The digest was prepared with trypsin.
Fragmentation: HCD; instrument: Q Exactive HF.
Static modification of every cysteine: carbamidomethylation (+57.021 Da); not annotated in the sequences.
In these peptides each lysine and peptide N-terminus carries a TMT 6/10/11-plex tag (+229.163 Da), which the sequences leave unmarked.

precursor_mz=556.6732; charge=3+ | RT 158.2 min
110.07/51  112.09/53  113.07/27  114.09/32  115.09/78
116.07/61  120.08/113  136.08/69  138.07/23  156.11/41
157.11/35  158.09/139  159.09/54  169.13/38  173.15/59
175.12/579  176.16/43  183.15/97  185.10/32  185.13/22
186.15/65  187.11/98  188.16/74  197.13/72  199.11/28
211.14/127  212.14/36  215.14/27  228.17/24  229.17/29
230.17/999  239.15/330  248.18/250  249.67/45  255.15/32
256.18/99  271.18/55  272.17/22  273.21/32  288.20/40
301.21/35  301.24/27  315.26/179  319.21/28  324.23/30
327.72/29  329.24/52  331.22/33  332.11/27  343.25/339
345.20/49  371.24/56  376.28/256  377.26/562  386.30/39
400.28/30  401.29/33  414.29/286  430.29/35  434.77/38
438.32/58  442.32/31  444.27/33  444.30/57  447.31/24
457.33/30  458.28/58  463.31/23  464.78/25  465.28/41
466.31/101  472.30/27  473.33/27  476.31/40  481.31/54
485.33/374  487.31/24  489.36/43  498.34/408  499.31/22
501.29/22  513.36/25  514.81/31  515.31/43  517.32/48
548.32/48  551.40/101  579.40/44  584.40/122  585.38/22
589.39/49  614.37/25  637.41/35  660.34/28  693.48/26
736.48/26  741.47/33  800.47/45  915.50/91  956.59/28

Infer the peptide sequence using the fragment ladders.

With a charge of 3+, the precursor at m/z 556.6732 amounts to 1666.998 Da as a neutral molecule.

y series, read from the C-terminus, beginning at water plus a proton (19.018):
y1 175.12: +156.10 = R
y2 288.20: +113.08 = L/I
y3 401.29: +113.09 = L/I
y4 498.34: +97.05 = P
From: last y ion; to: whole peptide (MH+); difference: 1169.67 = a gap, not read here

In the b series, reading runs from the N-terminus and begins at a proton (1.007):
b1 343.25: +342.24 = L/I with the terminal +229.16
b2 414.29: +71.04 = A
b3 485.33: +71.04 = A
b4 584.40: +99.07 = V
b6 800.47: +216.07 = a gap that could be D + T, or E + S
b7 915.50: +115.03 = D

Across the two ladders, b 915.50 to the complement of y 498.34: 255.17 = a gap that could be R + V

That gives LAAV(216.07 Da)D(255.17 Da)PLLR; these steps do not settle the rest. L = Leu or Ile.

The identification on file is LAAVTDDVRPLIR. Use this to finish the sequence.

The gap of 216.07 is TD, calculated 216.075.
The gap of 255.17 is VR, calculated 255.170.
The peptide's calculated mass is 1666.993 Da.

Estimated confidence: very high
Annotation:
y1 175.12
y2 288.20
y3 401.29
y4 498.34
y4(2+) 249.67
y5(2+) 327.72
y6(2+) 377.26
y7(2+) 434.77
b1 343.25
b2 414.29
b3 485.33
b4 584.40
b6 800.47
b7 915.50
y1-18 157.11
y1-17 158.09
y2-17 271.18
y4-17 481.31
y5-17 637.41
y5-17(2+) 319.21
y6-17 736.48
a1 315.26
a2 386.30
a3 457.33
internal PL-28 183.15
internal PL 211.14
internal VR 256.18
internal PLI 324.23
internal TDD 332.11
internal VRPL 466.31
imm. R-17 112.09
cleaved tag 230.17